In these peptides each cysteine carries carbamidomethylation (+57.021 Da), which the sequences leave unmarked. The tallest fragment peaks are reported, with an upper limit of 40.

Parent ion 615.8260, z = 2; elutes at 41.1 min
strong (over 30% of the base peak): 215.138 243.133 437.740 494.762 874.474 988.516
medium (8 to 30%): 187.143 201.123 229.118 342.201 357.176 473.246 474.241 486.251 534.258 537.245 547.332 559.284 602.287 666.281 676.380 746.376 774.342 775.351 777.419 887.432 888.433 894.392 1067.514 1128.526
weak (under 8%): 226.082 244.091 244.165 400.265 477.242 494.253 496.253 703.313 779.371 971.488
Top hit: LENPTEFRPK
Chance of being right: 0.99
Elemental formula: C55H87N15O17
Theoretical neutral mass: 1229.6404 Da
Precursor mass error: -2.4 ppm
Backbone bonds with an ion: 8 of 9
Taxon: Homo sapiens
Neutral mass: 1229.637 Da
Order not shown by the fragments: P9-K10
Annotated peaks: 874.474 (y7) | 243.133 (b2) | 215.138 (a2) | 437.740 (y7(2+)) | 494.762 (y8(2+)) | 988.516 (y8) | 547.332 (y4) | 357.176 (b3) | 777.419 (y6) | 486.251 (y8-17(2+)) | 676.380 (y5) | 534.258 (b9-17(2+)) | 559.284 (y9(2+)) | 1067.514 (b9-17) | 400.265 (y3) | 244.091 (int EN) | 244.165 (y2) | 971.488 (y8-17) | 226.082 (int EN-18)

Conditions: The sample is from Homo sapiens. The protein sample was treated with trypsin for digestion. Fragmentation | HCD.